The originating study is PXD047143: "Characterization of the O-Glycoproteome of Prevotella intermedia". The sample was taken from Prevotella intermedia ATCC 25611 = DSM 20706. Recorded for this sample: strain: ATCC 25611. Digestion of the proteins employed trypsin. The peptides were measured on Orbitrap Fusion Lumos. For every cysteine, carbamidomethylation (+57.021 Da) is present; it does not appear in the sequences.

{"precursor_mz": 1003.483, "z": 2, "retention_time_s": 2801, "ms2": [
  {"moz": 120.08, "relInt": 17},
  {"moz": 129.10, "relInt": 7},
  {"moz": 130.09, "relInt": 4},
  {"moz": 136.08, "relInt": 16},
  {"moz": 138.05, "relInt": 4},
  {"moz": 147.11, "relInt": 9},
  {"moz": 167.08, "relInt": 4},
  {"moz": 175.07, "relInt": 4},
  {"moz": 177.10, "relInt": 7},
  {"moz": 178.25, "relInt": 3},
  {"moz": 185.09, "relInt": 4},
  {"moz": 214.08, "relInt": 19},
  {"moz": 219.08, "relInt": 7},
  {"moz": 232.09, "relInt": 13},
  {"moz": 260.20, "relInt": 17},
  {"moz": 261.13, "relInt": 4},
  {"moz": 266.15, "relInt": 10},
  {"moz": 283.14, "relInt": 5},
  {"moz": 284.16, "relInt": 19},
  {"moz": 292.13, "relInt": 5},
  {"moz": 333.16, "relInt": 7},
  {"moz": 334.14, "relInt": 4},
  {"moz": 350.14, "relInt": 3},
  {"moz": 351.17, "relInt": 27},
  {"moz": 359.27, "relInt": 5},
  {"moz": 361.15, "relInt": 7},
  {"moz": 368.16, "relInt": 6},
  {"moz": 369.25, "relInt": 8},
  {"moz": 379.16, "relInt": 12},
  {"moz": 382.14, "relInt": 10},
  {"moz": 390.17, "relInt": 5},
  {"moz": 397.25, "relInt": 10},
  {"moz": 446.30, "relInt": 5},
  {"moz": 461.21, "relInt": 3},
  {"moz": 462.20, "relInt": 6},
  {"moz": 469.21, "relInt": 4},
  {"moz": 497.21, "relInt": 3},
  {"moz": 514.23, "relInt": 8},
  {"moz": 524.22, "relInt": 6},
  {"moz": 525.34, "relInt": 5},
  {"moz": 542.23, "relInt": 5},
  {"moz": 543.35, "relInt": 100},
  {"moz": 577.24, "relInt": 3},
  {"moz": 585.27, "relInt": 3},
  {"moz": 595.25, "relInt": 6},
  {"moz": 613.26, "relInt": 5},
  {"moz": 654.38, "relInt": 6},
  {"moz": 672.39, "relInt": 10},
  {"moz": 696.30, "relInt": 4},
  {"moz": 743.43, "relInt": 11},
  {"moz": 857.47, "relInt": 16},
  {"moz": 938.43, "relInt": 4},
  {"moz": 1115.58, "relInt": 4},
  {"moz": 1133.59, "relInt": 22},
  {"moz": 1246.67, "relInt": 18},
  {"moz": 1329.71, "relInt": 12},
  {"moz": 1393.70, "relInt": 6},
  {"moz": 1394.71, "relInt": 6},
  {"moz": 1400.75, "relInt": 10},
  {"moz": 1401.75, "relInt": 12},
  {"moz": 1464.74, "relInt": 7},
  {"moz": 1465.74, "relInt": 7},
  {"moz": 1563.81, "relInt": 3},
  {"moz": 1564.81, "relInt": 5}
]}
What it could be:
1) SSGFYAM[+15.9949]LEFNAEPSVIK (high)
Modifications: oxidation on M7 | Theoretical neutral mass: 2004.9503 Da | Matched intensity: 93% | Species: Prevotella intermedia | Precursor neutral mass: 2004.951 Da | Order not shown by the fragments: E9-F10
Assigned peaks: 147.11 = y1 +K, 260.20 = y2 +I, 359.27 = y3 +V, 446.30 = y4 +S, 543.35 = y5 +P, 672.39 = y6 +E, 743.43 = y7 +A, 857.47 = y8 +N, 1133.59 = y10 +EF, 1246.67 = y11 +L, 1393.70 = y12 +M[+15.9949], 1464.74 = y13 +A, 175.07 = b2 +SS, 232.09 = b3 +G, 379.16 = b4 +F, 542.23 = b5 +Y, 613.26 = b6 +A, 129.10 = y1-18, 130.09 = y1-17, 525.34 = y5-18, 654.38 = y6-18, 1115.58 = y10-18, 1329.71 = y12-64, 1400.75 = y13-64, 1563.81 = y14-64, 214.08 = b3-18, 361.15 = b4-18, 524.22 = b5-18, 595.25 = b6-18, 696.30 = b7-64, 938.43 = b9-64, 351.17 = a4, 514.23 = a5, 585.27 = a6, 167.08 = int(PS-18), 185.09 = int(PS), 219.08 = int(AM[+15.9949]), 261.13 = int(M[+15.9949]L), 266.15 = int(PSV-18), 284.16 = int(PSV), 292.13 = int(SGF), 333.16 = int(FNA), 368.16 = int(GFY), 382.14 = int(YAM[+15.9949]), 390.17 = int(M[+15.9949]LE), 397.25 = int(PSVI), 461.21 = int(AM[+15.9949]LE), 462.20 = int(EFNA), 120.08 = imm F, 136.08 = imm Y, 1394.71 = y12 M+1, 1401.75 = y13-64 M+1, 1465.74 = y13 M+1, 1564.81 = y14-64 M+1